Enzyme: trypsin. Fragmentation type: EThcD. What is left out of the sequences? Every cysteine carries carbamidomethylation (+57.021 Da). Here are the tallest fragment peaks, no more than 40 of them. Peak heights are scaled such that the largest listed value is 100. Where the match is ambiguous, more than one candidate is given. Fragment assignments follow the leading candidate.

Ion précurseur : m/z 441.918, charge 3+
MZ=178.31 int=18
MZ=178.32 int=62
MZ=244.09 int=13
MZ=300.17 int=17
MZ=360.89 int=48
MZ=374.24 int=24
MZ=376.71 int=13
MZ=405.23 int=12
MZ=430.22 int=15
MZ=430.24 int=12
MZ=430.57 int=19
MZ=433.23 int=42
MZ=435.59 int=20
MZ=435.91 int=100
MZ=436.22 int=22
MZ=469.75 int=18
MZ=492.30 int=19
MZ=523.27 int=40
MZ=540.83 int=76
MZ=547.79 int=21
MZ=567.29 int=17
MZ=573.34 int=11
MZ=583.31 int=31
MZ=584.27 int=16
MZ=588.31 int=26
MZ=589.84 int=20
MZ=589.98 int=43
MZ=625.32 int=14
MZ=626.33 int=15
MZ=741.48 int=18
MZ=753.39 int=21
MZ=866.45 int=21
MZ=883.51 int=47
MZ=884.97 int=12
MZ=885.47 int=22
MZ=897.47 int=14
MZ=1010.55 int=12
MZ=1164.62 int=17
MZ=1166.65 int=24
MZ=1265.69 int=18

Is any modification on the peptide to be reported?
The answer is no.

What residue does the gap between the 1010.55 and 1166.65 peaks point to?
Taking the difference yields 156.10, in agreement with arginine (R), residue mass 156.10.

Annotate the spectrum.
y8^2 (492.30), y9^2 (540.83), y9^3 (360.89), z6 (741.48), z10^2 (589.84), b2 (244.09), c5 (584.27), c8 (897.47), c9 (1010.55), c10 (1166.65), precursor-18^3 (435.91)

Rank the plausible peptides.
ENPPELVTLRR
P(correct): 99%